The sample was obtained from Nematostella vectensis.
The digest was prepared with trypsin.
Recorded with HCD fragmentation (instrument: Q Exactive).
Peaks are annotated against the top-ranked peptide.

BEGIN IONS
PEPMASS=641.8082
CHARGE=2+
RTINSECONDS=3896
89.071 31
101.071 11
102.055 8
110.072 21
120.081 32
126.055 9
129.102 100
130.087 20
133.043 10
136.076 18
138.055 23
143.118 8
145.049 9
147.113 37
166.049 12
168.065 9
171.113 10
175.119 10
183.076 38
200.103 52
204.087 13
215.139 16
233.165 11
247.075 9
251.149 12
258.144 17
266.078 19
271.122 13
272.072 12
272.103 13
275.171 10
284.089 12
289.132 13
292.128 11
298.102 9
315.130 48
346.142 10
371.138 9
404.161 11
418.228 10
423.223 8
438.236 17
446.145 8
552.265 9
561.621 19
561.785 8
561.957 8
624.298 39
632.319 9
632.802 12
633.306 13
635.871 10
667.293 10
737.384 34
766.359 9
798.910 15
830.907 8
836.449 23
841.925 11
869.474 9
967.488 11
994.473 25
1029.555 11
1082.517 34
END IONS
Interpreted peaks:
129.102 y1-H2O+
147.113 y1+
120.081 imm F
994.473 y8+
130.087 y1-NH3+
258.144 y2-H2O+
272.103 b2-NH3+
289.132 b2+
271.122 b2-H2O+
633.306 precursor-H2O++ iso1
632.802 precursor-H2O++
404.161 b3+
133.043 a1+
667.293 y5+
552.265 y4+
766.359 y6+
423.223 y3+
561.785 y9++
102.055 imm E
Suggested sequence: C(+57.02)KDLVDEFEK
Est. probability: 0.90
Modifications: carbamidomethylation on C1
Backbone bonds with an ion: 8 of 9
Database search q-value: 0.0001
Protein match: COX assembly mitochondrial protein (NEMVEDRAFT_v1g67120, A7RQG2)
Location: 22-31
Protein's organism: Nematostella vectensis
Neutral mass: 1281.602 Da
Residues whose order the peaks leave open: F8-E9
Probable second peptide in the scan: AQDMVLGEYQK [z=2] - b2+ 200.103, y2+ 275.171, b3+ 315.130, y3+ 438.236, y5+ 624.298, y6+ 737.384, y7+ 836.449, y8+ 967.488, y9+ 1082.517